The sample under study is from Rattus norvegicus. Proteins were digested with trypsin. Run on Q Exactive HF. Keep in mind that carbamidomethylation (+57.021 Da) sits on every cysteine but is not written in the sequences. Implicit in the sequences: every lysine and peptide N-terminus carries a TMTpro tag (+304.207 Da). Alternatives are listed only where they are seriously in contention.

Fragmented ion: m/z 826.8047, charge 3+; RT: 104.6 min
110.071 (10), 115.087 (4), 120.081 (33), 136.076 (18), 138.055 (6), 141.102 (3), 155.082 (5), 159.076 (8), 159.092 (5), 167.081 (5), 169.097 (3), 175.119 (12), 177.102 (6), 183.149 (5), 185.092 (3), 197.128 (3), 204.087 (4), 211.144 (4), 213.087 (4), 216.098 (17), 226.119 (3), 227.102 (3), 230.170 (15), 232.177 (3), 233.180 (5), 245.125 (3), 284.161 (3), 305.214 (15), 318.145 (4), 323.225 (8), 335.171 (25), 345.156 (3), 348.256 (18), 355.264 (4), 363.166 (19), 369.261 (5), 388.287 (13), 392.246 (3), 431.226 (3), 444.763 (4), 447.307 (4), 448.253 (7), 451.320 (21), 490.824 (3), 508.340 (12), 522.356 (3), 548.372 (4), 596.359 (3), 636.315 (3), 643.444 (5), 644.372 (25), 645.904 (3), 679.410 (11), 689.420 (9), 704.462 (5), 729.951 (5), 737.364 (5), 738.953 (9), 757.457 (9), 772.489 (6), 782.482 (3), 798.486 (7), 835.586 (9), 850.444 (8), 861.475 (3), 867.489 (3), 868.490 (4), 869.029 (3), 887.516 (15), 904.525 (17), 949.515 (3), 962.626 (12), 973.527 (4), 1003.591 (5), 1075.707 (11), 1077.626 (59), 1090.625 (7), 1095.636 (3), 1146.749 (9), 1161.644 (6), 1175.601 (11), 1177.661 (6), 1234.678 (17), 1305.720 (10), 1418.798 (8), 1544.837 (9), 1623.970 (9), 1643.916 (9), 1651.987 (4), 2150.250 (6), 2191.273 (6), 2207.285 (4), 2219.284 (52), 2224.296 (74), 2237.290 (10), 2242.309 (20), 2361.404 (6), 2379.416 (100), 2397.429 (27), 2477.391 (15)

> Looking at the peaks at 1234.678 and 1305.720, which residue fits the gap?
The two peaks differ by 71.042; this matches alanine (A), residue mass 71.037.

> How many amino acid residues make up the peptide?
Number of residues: 18.

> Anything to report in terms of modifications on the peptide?
Yes, record phosphorylation on S4.

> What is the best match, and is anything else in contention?
1. KVGS[+79.9663]LAGSSVFLPVSVSR | 99%

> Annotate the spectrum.
120.081 F immonium
644.372 y6
904.525 y8
216.098 AGS internal
1234.678 y12
305.214 cleaved tag
962.626 b4-H3PO4
175.119 y1
1075.707 b5-H3PO4
1305.720 y13
738.953 b10-H3PO4++
1643.916 y17-H3PO4
1623.970 b11-H3PO4
757.457 y7
1146.749 b6-H3PO4
689.420 b9-H3PO4++
1544.837 y16-H3PO4
1418.798 y14
448.253 y4
1090.625 y10
1177.661 y11
369.261 b1++
1003.591 y9
447.307 b3++
645.904 b8-H3PO4++
284.161 PVS internal
431.226 y4-NH3
869.029 b12-H3PO4++
861.475 b11++
245.125 y2-NH3